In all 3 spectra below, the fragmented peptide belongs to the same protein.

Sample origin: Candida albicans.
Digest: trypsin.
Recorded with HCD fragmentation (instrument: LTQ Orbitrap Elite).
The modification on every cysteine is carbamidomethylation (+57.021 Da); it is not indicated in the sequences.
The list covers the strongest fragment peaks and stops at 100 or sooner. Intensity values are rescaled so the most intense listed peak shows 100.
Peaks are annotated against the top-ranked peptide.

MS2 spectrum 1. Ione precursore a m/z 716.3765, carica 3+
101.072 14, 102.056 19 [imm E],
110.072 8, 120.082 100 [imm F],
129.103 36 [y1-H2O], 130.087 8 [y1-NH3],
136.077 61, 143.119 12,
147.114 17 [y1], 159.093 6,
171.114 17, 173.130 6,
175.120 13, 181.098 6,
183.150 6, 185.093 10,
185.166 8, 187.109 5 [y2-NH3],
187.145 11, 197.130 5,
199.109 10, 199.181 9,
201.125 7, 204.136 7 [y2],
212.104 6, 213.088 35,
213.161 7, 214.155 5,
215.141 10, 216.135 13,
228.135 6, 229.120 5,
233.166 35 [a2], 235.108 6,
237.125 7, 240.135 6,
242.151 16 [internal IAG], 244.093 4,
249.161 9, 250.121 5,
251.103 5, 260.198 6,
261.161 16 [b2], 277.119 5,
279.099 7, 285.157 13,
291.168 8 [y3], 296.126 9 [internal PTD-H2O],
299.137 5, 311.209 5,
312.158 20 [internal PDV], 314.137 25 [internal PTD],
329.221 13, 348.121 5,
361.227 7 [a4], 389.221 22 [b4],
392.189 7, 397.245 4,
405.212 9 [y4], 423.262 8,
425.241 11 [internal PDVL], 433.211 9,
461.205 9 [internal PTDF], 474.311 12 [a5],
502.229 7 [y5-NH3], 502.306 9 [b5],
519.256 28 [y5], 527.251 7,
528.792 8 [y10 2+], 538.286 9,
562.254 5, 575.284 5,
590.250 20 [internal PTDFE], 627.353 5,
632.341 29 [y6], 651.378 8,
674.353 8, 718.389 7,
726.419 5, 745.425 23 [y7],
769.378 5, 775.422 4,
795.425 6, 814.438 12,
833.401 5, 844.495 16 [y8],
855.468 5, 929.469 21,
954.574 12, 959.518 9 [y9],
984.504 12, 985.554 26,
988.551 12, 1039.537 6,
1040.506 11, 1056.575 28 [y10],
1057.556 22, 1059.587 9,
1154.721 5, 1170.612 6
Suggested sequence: FIAGIPTDFEPDVLINNSGK - 0.99

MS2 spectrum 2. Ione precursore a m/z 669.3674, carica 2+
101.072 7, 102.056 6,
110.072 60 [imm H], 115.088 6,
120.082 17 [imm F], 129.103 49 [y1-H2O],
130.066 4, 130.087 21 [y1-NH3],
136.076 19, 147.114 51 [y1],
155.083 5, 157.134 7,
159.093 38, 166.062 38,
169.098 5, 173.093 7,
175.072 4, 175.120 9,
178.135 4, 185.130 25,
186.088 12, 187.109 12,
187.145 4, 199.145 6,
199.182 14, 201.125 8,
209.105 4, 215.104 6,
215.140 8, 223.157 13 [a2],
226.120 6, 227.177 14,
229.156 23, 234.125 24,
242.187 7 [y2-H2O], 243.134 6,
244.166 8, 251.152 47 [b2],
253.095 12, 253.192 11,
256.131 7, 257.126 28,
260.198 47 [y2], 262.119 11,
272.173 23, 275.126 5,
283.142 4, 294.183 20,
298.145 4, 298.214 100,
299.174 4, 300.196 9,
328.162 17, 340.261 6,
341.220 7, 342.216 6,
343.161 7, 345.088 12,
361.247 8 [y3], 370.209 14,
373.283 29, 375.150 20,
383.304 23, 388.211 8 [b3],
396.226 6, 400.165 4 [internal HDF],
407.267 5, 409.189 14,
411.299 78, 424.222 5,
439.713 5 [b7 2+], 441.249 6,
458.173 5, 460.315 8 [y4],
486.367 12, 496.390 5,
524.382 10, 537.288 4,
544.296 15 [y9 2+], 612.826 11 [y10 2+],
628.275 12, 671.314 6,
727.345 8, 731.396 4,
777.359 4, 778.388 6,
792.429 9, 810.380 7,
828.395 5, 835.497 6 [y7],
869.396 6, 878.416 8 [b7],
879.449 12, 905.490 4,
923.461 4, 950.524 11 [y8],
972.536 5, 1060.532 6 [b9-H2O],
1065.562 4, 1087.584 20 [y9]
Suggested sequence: IHHDFLDVTIK - 0.99

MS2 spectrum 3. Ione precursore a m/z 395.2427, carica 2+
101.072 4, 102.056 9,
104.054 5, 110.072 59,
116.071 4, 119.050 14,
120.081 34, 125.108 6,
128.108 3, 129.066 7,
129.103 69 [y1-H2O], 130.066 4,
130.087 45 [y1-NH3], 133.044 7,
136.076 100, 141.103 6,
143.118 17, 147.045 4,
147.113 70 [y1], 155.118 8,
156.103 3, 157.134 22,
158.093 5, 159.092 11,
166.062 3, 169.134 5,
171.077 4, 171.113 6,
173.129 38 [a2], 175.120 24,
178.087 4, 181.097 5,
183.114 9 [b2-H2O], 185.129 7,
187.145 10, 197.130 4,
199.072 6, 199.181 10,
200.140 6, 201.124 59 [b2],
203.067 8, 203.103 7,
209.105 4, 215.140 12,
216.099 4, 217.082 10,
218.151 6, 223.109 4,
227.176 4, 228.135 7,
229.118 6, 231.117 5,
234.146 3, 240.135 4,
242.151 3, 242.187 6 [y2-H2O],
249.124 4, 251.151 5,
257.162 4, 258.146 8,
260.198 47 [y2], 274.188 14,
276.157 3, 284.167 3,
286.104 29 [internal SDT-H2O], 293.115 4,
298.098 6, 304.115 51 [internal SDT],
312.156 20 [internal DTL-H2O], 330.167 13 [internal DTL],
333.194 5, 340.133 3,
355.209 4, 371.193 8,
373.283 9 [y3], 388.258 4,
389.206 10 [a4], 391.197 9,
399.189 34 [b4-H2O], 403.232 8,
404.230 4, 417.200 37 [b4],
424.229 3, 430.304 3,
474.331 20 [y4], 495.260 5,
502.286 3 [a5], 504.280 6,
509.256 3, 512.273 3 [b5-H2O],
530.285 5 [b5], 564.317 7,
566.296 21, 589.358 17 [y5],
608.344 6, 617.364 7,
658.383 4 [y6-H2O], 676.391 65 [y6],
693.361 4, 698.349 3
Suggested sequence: LSDTLIK - 0.99

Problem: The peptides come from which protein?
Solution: Oxidoreductase (CAALFM_C401510WA, Q5AML3).

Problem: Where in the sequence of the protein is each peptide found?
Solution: LSDTLIK (56-62), IHHDFLDVTIK (69-79), FIAGIPTDFEPDVLINNSGK (85-104).

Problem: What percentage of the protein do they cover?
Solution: 14% of the sequence (38 out of 268 residues).